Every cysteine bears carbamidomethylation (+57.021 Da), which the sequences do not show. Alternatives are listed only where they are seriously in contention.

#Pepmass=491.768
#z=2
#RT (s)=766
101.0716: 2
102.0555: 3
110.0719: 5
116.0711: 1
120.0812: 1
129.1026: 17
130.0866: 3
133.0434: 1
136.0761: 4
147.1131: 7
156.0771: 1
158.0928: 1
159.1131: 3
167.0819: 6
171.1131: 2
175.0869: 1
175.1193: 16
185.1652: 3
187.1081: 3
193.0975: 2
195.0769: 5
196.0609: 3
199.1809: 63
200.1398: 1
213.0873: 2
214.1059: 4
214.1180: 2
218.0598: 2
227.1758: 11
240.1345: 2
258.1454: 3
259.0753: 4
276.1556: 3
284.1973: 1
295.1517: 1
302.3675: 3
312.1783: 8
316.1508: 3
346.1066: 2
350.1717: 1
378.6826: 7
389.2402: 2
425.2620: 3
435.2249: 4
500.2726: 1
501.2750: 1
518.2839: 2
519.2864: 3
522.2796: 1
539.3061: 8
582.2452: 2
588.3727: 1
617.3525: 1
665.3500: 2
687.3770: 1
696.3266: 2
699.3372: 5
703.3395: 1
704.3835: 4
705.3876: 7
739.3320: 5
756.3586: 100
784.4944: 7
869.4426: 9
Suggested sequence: LIGCNIHR
Assignment confidence: near certain
Modifications: only the fixed ones | Chemical formula: C41H71N15O11S | Backbone bonds with an ion: 7 of 7 | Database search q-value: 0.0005 | Measured neutral mass: 981.521 Da | Specificity: one end was not made by the enzyme | Residues whose order the peaks leave open: none
Annotated peaks:
imm H	110.0719
imm C(cam)	133.0434
y1-NH3	158.0928
int. IG	171.1131
y1	175.1193
a2	199.1809
int. GC	218.0598
b2	227.1758
b3	284.1973
y2-NH3	295.1517
y2	312.1783
y5^2	350.1717
y6^2	378.6826
y3	425.2620
y7^2	435.2249
y4-NH3	522.2796
y4	539.3061
y5	699.3372
y6-NH3	739.3320
y6	756.3586
y7	869.4426

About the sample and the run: Species of origin: Legionella pneumophila. The proteins were cleaved with trypsin. Data were collected with HCD fragmentation on Q Exactive.